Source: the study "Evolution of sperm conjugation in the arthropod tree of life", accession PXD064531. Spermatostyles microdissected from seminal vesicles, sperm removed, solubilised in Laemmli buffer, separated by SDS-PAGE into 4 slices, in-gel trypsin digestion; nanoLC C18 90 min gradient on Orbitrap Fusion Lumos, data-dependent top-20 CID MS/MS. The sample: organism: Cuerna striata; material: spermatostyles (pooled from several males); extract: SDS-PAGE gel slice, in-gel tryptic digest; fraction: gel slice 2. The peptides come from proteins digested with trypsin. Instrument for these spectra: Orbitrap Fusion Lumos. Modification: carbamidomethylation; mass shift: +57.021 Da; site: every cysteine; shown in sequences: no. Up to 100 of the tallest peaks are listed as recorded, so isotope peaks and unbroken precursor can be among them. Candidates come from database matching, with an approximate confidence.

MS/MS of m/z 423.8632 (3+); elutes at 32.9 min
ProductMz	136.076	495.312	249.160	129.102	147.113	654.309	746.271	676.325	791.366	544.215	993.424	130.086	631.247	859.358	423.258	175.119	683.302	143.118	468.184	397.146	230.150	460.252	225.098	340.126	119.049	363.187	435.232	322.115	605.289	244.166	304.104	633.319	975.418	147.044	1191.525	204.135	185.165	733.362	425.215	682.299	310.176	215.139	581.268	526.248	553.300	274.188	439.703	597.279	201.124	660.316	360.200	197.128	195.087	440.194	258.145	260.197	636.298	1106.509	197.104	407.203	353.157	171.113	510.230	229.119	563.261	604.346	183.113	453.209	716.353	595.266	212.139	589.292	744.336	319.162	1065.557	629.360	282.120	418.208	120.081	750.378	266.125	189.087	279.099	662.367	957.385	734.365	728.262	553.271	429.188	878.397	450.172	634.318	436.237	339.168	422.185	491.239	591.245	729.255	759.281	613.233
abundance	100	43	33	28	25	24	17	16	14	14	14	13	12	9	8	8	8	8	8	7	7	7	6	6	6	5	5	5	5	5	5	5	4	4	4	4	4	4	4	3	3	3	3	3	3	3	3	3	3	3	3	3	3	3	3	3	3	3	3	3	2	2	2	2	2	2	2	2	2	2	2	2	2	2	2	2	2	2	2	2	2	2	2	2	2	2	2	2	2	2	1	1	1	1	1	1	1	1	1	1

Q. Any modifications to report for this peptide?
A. Nope.

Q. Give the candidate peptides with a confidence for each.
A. YIDSHGAYDTK
Confidence: near certain

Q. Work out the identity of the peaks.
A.
136.076,immonium Y
249.160,a2
129.102,y1-H2O
147.113,y1
654.309,y6
791.366,y7
993.424,y9
130.086,y1-NH3
397.146,DSHG internal
230.150,y2-H2O
225.098,SH internal
340.126,DSH internal
363.187,y3
322.115,DSH-H2O internal
975.418,y9-H2O
526.248,y4
439.703,y8^2
201.124,ID-CO internal
195.087,HG internal
636.298,y6-H2O
1106.509,y10
197.104,SH-CO internal
353.157,SHGA internal
229.119,ID internal
453.209,IDSH internal
744.336,b7
282.120,SHG internal
266.125,HGA internal
279.099,YD internal
429.188,HGAY internal
878.397,y8

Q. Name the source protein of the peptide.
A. Uncharacterized protein (g.20057, A0A1B6GJT7, Cuerna arida), residues 112 to 122.

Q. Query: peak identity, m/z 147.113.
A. The ion observed at m/z 147.113 is y1. It represents the last residue (K), charge 1+.

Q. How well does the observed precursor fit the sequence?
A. The theoretical value, m/z 423.8631, yields a relative error of +0.3 ppm.

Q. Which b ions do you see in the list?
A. b7.